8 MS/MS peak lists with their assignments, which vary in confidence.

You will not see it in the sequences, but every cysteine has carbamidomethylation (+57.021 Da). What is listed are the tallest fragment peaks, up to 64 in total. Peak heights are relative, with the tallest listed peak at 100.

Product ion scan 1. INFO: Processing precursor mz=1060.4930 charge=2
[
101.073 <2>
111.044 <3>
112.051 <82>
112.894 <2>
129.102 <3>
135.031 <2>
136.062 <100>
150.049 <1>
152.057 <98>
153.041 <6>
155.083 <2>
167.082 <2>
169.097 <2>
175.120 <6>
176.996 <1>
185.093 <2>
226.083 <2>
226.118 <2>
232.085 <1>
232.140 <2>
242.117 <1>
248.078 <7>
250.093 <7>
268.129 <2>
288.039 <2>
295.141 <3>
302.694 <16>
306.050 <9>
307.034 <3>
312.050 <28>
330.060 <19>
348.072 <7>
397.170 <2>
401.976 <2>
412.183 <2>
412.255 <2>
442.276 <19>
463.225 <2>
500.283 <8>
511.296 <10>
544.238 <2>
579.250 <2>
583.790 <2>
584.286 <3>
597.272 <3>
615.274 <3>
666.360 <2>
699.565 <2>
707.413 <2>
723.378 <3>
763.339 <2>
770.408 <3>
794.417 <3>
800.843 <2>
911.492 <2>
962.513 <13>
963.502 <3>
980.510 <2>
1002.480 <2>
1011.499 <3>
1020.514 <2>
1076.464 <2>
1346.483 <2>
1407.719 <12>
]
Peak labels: [(175.120, "y1 +R"), (232.140, "y2 +G"), (442.276, "y4 +PL"), (226.118, "b3 +AGP"), (544.238, "b7"), (615.274, "b8 +A"), (511.296, "y5-H3PO4"), (911.492, "y10-H3PO4"), (1407.719, "y15-H3PO4"), (295.141, "b4-H2O"), (597.272, "b8-H2O"), (1011.499, "prec-H3PO4++")]
Best match: AGPSSSGAPSPTNGGSAKS(+79.97)PLGR
P(correct): 0.85
Bond coverage: 6 of 22
Neutral mass: 2118.971 Da

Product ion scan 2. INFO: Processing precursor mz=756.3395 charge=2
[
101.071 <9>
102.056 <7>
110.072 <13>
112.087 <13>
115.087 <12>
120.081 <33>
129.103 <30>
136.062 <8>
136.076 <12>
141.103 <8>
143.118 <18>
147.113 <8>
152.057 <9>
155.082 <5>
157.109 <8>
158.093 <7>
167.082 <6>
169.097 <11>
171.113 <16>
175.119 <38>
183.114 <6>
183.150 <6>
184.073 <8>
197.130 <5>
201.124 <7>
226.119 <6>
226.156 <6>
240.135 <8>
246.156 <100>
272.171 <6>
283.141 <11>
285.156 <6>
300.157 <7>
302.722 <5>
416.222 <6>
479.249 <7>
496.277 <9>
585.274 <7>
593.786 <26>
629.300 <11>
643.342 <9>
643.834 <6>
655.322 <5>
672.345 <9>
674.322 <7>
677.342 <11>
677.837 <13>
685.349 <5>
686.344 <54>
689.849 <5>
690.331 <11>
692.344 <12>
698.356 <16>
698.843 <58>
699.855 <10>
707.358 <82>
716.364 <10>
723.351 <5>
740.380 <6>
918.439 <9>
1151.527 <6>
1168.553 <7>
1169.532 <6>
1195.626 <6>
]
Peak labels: [(175.119, "y1 +R"), (246.156, "y2 +A"), (740.380, "b6"), (157.109, "y1-H2O"), (158.093, "y1-NH3"), (674.322, "y6-H3PO4"), (629.300, "y11-H3PO4++"), (496.277, "b4-H2O"), (723.351, "b6-NH3"), (1168.553, "b10-H3PO4"), (707.358, "prec-H3PO4++"), (102.056, "imm(E)"), (112.087, "imm(R-NH3)"), (120.081, "imm(F)")]
Best match: RRNSPEPFS(+79.97)DAR
P(correct): 0.55
Alternatives: RRNS(+79.97)PEPFSDAR, 0.35
The fragments leave the site open.
Neutral mass: 1510.664 Da

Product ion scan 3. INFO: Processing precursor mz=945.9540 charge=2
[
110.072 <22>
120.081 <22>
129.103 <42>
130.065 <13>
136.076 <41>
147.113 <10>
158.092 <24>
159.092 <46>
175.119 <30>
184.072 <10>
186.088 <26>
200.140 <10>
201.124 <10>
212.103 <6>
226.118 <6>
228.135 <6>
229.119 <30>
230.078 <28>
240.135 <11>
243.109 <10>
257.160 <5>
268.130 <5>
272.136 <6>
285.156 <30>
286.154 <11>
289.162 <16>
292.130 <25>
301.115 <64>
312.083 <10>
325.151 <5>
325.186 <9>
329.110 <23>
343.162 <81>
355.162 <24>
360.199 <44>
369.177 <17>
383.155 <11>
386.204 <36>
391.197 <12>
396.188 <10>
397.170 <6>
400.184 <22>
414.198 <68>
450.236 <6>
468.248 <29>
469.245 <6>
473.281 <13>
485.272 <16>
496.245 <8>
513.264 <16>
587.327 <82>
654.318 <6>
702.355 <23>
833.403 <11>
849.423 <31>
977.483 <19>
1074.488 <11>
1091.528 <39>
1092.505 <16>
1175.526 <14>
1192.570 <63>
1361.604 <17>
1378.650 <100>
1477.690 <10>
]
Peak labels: [(175.119, "y1 +R"), (289.162, "y2 +N"), (360.199, "y3 +A"), (473.281, "y4 +I"), (587.327, "y5 +N"), (702.355, "y6 +D"), (849.423, "y7 +F"), (977.483, "y8 +Q"), (1091.528, "y9 +N"), (1192.570, "y10 +T"), (1378.650, "y11 +W"), (229.119, "b2 +LD"), (343.162, "b3 +N"), (414.198, "b4 +A"), (513.264, "b5 +V"), (158.092, "y1-NH3"), (272.136, "y2-NH3"), (1074.488, "y9-NH3"), (325.151, "b3-H2O"), (396.188, "b4-H2O"), (397.170, "b4-NH3"), (496.245, "b5-NH3"), (201.124, "a2"), (386.204, "a4"), (485.272, "a5"), (186.088, "int NA"), (200.140, "int NI-CO"), (228.135, "int NI"), (230.078, "int DN"), (243.109, "int NQ"), (285.156, "int NAV"), (286.154, "int VW"), (301.115, "int DNA"), (400.184, "int DNAV"), (120.081, "imm(F)"), (159.092, "imm(W)")]
Best match: LDNAVWTNQFDNIANR
P(correct): 0.99
Bond coverage: 14 of 15
Neutral mass: 1889.893 Da

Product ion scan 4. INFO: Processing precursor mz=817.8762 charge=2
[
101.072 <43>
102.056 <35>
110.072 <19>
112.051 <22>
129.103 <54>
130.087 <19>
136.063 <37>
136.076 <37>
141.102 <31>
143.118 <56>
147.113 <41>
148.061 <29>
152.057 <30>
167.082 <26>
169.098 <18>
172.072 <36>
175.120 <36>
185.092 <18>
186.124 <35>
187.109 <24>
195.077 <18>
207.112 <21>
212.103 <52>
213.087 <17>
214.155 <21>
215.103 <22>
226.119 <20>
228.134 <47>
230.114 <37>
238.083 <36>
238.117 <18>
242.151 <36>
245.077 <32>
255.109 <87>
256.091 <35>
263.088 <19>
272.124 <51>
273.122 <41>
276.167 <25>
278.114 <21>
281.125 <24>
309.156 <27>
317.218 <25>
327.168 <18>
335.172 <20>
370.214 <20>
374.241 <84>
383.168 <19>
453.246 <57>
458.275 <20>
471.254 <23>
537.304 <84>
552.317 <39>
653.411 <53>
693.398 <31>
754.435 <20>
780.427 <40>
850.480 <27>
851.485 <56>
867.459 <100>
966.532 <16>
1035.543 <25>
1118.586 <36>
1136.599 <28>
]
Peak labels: [(147.113, "y1 +K"), (317.218, "y3 +GL"), (374.241, "y4 +G"), (537.304, "y5 +Y"), (693.398, "y7 +GV"), (780.427, "y8 +S"), (867.459, "y9 +S"), (966.532, "y10 +V"), (172.072, "b2 +NG"), (273.122, "b3 +T"), (129.103, "y1-H2O"), (130.087, "y1-NH3"), (1035.543, "y11-H3PO4"), (1136.599, "y12-H3PO4"), (255.109, "b3-H2O"), (256.091, "b3-NH3"), (383.168, "b4-H2O"), (228.134, "int GGL"), (278.114, "int YGG"), (101.072, "imm(Q)"), (136.076, "imm(Y)")]
Best match: NGTQTS(+79.97)VSSGVYGGLK
P(correct): 0.75
Alternatives: NGTQT(+79.97)SVSSGVYGGLK, 0.20
The fragments leave the site open.
Neutral mass: 1633.738 Da

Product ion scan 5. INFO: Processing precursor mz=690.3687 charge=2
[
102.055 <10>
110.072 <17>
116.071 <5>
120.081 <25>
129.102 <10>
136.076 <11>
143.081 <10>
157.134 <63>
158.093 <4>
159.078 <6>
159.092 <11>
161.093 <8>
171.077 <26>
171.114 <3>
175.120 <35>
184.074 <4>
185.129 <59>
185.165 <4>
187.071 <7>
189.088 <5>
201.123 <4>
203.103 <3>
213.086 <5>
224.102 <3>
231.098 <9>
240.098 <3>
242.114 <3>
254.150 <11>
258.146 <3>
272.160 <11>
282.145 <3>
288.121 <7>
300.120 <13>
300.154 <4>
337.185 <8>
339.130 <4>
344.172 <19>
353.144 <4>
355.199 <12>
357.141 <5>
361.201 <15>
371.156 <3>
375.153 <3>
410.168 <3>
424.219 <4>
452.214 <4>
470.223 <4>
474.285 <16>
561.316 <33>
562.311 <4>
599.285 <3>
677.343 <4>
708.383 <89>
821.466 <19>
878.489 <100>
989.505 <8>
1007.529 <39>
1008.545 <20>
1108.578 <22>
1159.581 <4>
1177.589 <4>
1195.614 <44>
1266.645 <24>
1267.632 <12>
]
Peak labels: [(175.120, "y1 +R"), (361.201, "y2 +W"), (474.285, "y3 +L"), (561.316, "y4 +S"), (708.383, "y5 +F"), (821.466, "y6 +I"), (878.489, "y7 +G"), (1007.529, "y8 +E"), (1108.578, "y9 +T"), (1195.614, "y10 +S"), (1266.645, "y11 +A"), (185.129, "b2 +IA"), (272.160, "b3 +S"), (158.093, "y1-NH3"), (344.172, "y2-NH3"), (1177.589, "y10-H2O"), (254.150, "b3-H2O"), (355.199, "b4-H2O"), (157.134, "a2"), (159.078, "int AS"), (161.093, "int ST-CO"), (171.077, "int ST-H2O"), (171.114, "int GI"), (187.071, "int EG"), (189.088, "int ST"), (201.123, "int SL"), (203.103, "int TE-CO"), (213.086, "int TE-H2O"), (231.098, "int TE"), (282.145, "int EGI-H2O"), (288.121, "int TEG"), (300.154, "int EGI"), (375.153, "int STEG"), (102.055, "imm(E)"), (120.081, "imm(F)"), (159.092, "imm(W)")]
Best match: IASTEGIFSLWR
P(correct): 0.99
Bond coverage: 11 of 11
Neutral mass: 1378.723 Da

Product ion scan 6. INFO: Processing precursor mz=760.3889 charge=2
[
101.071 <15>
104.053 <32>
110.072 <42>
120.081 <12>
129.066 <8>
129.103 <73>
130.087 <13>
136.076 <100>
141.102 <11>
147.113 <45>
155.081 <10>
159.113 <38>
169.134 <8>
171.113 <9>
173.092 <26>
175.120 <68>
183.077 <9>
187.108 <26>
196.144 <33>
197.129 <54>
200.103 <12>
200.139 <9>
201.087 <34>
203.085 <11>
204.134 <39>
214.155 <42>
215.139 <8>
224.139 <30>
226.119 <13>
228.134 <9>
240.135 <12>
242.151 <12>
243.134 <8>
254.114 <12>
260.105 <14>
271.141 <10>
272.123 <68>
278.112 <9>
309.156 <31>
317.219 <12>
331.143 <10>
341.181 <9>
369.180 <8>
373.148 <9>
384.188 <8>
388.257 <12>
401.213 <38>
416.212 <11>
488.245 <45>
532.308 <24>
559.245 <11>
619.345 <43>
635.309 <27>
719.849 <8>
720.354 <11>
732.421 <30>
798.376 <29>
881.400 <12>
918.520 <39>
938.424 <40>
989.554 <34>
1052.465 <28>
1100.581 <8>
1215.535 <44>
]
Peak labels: [(147.113, "y1 +K"), (204.134, "y2 +G"), (317.219, "y3 +L"), (388.257, "y4 +A"), (532.308, "y6 +GS"), (619.345, "y7 +S"), (732.421, "y8 +I"), (918.520, "y10 +SV"), (989.554, "y11 +A"), (201.087, "b2 +EA"), (272.123, "b3 +A"), (129.103, "y1-H2O"), (130.087, "y1-NH3"), (187.108, "y2-NH3"), (1100.581, "y12-NH3"), (183.077, "b2-H2O"), (254.114, "b3-H2O"), (173.092, "a2"), (242.151, "int ALG"), (331.143, "int AMQ"), (101.071, "imm(Q)"), (104.053, "imm(M)")]
Best match: EAAMQASVISGSALGK
P(correct): 0.99
Bond coverage: 11 of 15
Neutral mass: 1518.763 Da

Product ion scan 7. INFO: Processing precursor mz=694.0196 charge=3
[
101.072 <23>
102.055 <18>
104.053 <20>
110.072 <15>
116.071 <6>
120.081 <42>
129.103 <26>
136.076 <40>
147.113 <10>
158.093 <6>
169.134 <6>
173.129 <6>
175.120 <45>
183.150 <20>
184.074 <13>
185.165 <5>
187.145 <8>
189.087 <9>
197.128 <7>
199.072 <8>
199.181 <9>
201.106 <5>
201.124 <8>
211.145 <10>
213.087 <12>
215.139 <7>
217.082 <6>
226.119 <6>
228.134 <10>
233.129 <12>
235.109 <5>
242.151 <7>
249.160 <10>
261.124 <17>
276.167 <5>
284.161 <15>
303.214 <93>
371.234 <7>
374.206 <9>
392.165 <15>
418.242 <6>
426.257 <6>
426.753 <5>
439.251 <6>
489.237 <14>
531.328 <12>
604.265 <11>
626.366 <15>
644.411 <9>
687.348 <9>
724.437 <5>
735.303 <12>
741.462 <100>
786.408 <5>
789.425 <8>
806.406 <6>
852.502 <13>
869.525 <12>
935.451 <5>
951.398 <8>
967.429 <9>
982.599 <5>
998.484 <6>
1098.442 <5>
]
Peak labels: [(175.120, "y1 +R"), (303.214, "y2 +K"), (418.242, "y3 +D"), (531.328, "y4 +I"), (644.411, "y5 +I"), (741.462, "y6 +P"), (371.234, "y6++"), (869.525, "y7 +Q"), (982.599, "y8 +I"), (392.165, "b3 +MPY"), (735.303, "b6 +IDD"), (1098.442, "b9 +FSE"), (158.093, "y1-NH3"), (724.437, "y6-NH3"), (852.502, "y7-NH3"), (426.257, "y7-H2O++"), (426.753, "y7-NH3++"), (951.398, "b8-H2O"), (201.106, "a2"), (183.150, "int PI-CO"), (189.087, "int SE-CO"), (199.072, "int SE-H2O"), (211.145, "int PI"), (217.082, "int SE"), (226.119, "int QP"), (233.129, "int PY-CO"), (235.109, "int FS"), (242.151, "int IQ"), (261.124, "int PY"), (374.206, "int PYI"), (489.237, "int PYID"), (604.265, "int PYIDD"), (101.072, "imm(Q)"), (102.055, "imm(E)"), (104.053, "imm(M)"), (120.081, "imm(F)"), (136.076, "imm(Y)")]
Best match: MPYIDDFSEIQPIIDKR
P(correct): 0.99
Bond coverage: 10 of 16
Neutral mass: 2079.037 Da

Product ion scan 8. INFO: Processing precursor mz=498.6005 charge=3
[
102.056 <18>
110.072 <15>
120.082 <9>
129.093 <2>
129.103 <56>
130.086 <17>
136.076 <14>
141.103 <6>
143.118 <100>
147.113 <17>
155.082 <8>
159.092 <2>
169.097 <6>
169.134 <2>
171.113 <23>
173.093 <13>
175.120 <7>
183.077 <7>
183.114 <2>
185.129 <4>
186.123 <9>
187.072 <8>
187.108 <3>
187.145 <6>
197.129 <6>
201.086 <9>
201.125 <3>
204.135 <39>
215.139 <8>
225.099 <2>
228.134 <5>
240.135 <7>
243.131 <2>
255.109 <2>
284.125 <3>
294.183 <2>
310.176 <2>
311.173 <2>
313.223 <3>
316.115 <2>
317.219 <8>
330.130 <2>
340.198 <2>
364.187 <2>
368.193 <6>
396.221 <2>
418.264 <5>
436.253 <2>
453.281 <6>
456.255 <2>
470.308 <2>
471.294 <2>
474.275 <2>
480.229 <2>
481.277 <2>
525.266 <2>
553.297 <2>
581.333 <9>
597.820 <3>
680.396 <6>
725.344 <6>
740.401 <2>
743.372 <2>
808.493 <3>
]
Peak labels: [(147.113, "y1 +K"), (204.135, "y2 +G"), (317.219, "y3 +I"), (418.264, "y4 +T"), (581.333, "y5 +Y"), (680.396, "y6 +V"), (808.493, "y7 +K"), (597.820, "y11++"), (171.113, "b2 +GL"), (129.103, "y1-H2O"), (130.086, "y1-NH3"), (186.123, "y2-H2O"), (187.108, "y2-NH3"), (201.125, "y4-NH3++"), (553.297, "y10-H2O++"), (143.118, "a2"), (173.093, "int EA-CO"), (183.077, "int EA-H2O"), (187.072, "int EG"), (187.145, "int TI-CO"), (197.129, "int TI-H2O"), (201.086, "int EA"), (215.139, "int TI"), (316.115, "int EGE"), (330.130, "int EAE"), (364.187, "int VYT"), (102.056, "imm(E)"), (136.076, "imm(Y)")]
Best match: GLEAEGEKVYTIGK
P(correct): 0.99
Bond coverage: 9 of 13
Neutral mass: 1492.780 Da

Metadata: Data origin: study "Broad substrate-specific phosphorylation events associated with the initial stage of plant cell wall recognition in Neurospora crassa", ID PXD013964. organism=Neurospora crassa. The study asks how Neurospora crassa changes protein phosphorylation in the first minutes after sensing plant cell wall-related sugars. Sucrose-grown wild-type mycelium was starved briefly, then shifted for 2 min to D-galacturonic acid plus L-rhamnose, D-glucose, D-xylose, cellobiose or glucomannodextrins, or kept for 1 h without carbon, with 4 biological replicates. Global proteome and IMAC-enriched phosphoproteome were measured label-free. Enzymatic digestion was performed using trypsin. Acquisition instrument: Q Exactive.